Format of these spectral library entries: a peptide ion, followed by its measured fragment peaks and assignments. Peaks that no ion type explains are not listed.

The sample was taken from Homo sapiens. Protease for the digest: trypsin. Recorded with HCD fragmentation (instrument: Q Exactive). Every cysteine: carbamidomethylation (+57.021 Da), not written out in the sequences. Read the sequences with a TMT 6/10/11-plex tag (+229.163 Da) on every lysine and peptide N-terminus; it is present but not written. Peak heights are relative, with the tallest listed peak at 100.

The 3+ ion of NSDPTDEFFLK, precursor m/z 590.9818
mz:102.06 ab:14 = imm(E) / mz:120.08 ab:100 = imm(F) / mz:230.17 ab:21 = cleaved tag / mz:245.08 ab:9 = int DE / mz:296.12 ab:7 = int DPT-H2O /
mz:314.13 ab:4 = int DPT / mz:344.21 ab:6 = b1 / mz:376.28 ab:67 = y1 / mz:431.24 ab:5 = b2 / mz:489.36 ab:56 = y2 /
mz:546.27 ab:76 = b3 / mz:636.43 ab:33 = y3 / mz:726.36 ab:4 = b5-H2O / mz:744.37 ab:11 = b5 / mz:783.50 ab:7 = y4 /
mz:859.40 ab:36 = b6 / mz:960.44 ab:4 = a7 / mz:988.44 ab:30 = b7 / mz:1135.50 ab:6 = b8
Match probability: 99%